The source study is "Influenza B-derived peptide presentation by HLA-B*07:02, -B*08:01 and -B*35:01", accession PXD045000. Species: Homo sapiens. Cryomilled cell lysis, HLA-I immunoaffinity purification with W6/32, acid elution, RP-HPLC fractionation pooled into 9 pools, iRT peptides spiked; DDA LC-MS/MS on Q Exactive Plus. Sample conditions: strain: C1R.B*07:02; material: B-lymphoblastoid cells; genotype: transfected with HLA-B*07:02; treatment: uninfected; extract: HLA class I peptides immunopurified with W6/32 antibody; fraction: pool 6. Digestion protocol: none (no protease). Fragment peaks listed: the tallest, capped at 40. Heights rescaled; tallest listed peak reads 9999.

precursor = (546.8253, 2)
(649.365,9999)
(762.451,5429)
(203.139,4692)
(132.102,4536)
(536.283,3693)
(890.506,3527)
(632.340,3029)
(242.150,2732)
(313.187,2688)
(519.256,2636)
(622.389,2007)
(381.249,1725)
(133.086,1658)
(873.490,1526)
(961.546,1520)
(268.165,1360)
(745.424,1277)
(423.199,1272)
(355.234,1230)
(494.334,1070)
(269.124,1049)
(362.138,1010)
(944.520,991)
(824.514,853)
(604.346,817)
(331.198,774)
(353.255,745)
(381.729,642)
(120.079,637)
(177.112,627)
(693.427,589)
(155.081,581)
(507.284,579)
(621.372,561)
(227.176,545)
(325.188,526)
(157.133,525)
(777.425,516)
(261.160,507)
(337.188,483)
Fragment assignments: {"y1": 132.102, "b2": 155.081, "y2": 203.139, "internal LI": 227.176, "internal LQ": 242.150, "internal PGL": 268.165, "b3": 269.124, "y3-18": 313.187, "y3": 331.198, "internal ILQ": 355.234, "internal PGLI": 381.249, "b5": 423.199, "internal PGLIL": 494.334, "b6-17": 519.256, "b6": 536.283, "a7": 621.372, "internal PGLILQ": 622.389, "b7-17": 632.340, "b7": 649.365, "b8-17": 745.424, "b8": 762.451, "y8": 824.514, "b9-17": 873.490, "b9": 890.506, "b10-17": 944.520, "b10": 961.546}
Candidate: GPNPGLILQAL
Estimated probability: 0.99
Mods: none | Elemental formula: C50H85N13O14 | Bond coverage: 8 of 10 | Organism: Homo sapiens | Neutral mass: 1091.636 Da | Residues whose order the peaks leave open: G1-P2, P4-G5